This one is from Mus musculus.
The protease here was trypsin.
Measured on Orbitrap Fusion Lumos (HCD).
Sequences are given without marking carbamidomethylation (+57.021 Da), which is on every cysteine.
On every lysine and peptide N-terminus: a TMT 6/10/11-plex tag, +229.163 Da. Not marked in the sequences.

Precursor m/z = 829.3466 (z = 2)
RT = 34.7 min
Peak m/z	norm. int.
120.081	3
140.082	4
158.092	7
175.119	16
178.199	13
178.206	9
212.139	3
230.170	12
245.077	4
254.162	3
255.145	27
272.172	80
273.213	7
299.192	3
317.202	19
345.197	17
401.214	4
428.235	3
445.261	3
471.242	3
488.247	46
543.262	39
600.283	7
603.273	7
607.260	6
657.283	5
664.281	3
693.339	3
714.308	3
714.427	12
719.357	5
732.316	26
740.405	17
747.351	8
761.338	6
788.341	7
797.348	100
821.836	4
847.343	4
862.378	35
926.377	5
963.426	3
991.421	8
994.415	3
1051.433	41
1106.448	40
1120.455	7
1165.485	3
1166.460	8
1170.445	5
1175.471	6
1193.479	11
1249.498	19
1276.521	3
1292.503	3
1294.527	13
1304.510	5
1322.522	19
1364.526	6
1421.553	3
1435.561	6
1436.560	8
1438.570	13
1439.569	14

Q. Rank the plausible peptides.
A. DM(ox)DGFDEDSEPR
Certainty: firm
Could also be: none in contention

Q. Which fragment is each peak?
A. 120.081 immonium F; 158.092 y1-NH3+; 175.119 y1+; 230.170 tag ion; 254.162 y2-H2O+; 255.145 y2-NH3+; 272.172 y2+; 317.202 a1+; 345.197 b1+; 401.214 y3+; 428.235 b2-CH4SO+; 488.247 y4+; 543.262 b3-CH4SO+; 600.283 b4-CH4SO+; 603.273 y5+; 607.260 b3+; 664.281 b4+; 714.308 y6-H2O+; 732.316 y6+; 747.351 b5-CH4SO+; 797.348 prec-CH4SO++; 847.343 y7+; 862.378 b6-CH4SO+; 926.377 b6+; 991.421 b7-CH4SO+; 994.415 y8+; 1051.433 y9+; 1106.448 b8-CH4SO+; 1166.460 y10+; 1170.445 b8+; 1193.479 b9-CH4SO+; 1249.498 y11-CH4SO+; 1322.522 b10-CH4SO+

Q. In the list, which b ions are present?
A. b1, b3, b4, b6 and b8.

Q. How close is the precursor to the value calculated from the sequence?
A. The calculated m/z comes out at 829.3461, for an error of +0.6 ppm.

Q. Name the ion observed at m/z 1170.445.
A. m/z 1170.445 is due to b8+, that is, the first 8 residues (DMDGFDED), charge 1+.

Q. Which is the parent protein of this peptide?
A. 45 kDa calcium-binding protein (Sdf4, Q61112), residues 85 to 96.